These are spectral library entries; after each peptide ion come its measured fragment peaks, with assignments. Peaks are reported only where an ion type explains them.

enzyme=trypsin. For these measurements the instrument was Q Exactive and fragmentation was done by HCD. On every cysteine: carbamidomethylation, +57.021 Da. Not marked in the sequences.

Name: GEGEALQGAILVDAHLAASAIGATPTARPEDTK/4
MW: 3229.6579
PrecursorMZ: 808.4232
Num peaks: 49
242.149 32 LQ internal
244.092 32 b3+
248.160 80 y2+
257.124 15 QGA internal
258.108 54 GEA internal
345.140 14 a4+
355.124 16 b4-H2O+
355.232 12 GAIL internal
370.209 17 ALQG internal
371.191 16 GEAL internal
373.135 24 b4+
426.160 19 b5-H2O+
444.171 25 b5+
507.764 29 y9++
529.260 23 a6+
539.244 19 b6-H2O+
557.255 30 b6+
558.282 14 y10++
622.315 21 y12++
667.304 13 b7-H2O+
685.310 19 b7+
698.360 11 y21+++
731.377 13 b15++
757.896 11 y15++
769.076 23 y23+++
793.418 15 y16++
804.165 11 precursor-NH3++++
804.413 12 precursor-NH3++++ iso1
806.772 15 y24+++
828.932 26 y17++
830.448 26 y25+++
849.457 81 y26+++
885.472 22 y18++
892.143 43 y27+++
929.839 22 y28+++
953.521 20 y29+++
954.003 14 y19++
954.511 23 y19++ iso1
989.520 21 y20++
1014.519 100 y9+
1047.034 45 y21++
1096.569 42 y22++
1115.570 23 y10+
1153.109 48 y23++
1186.605 15 y11+
1209.664 22 y24++
1243.626 47 y12+
1273.691 33 y26++
1356.716 12 y13+
Match confidence: high